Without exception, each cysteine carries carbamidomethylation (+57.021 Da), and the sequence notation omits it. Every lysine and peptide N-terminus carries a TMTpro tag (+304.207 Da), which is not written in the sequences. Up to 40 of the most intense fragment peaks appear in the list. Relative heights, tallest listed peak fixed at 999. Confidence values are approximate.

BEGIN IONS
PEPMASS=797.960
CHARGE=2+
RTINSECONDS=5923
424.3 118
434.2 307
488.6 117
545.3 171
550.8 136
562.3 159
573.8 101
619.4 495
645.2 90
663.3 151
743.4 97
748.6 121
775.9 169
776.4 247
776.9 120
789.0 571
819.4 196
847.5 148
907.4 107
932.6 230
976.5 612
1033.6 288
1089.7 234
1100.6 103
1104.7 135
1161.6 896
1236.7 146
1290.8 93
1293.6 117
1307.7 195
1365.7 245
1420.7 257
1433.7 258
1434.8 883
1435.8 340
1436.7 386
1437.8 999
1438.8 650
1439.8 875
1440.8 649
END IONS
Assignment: EGATLAELFALR (99%)
Calculated monoisotopic mass: 1593.9051 Da
From protein: Putative ATPase (KY5_1602, A0A291Q4D4)
Taxon: Streptomyces formicae
Precursor neutral mass: 1593.905 Da
Fragment matches: 434.2 (b1), 545.3 (b3-NH3), 562.3 (b3), 619.4 (y5), 645.2 (b4-H2O), 663.3 (b4), 748.6 (y6 or a5), 776.4 (b5), 789.0 (parent-H2O(2+)), 819.4 (y7), 847.5 (b6), 932.6 (y8), 976.5 (b7), 1033.6 (y9), 1089.7 (b8), 1104.7 (y10), 1161.6 (y11), 1236.7 (b9), 1307.7 (b10), 1420.7 (b11)

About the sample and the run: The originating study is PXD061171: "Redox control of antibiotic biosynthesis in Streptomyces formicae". Sample: Streptomyces formicae. Digestion was done with trypsin. Peptides were fragmented with CID and the spectra were recorded on Orbitrap Eclipse. The fragment scans are low resolution (about ±0.5 m/z).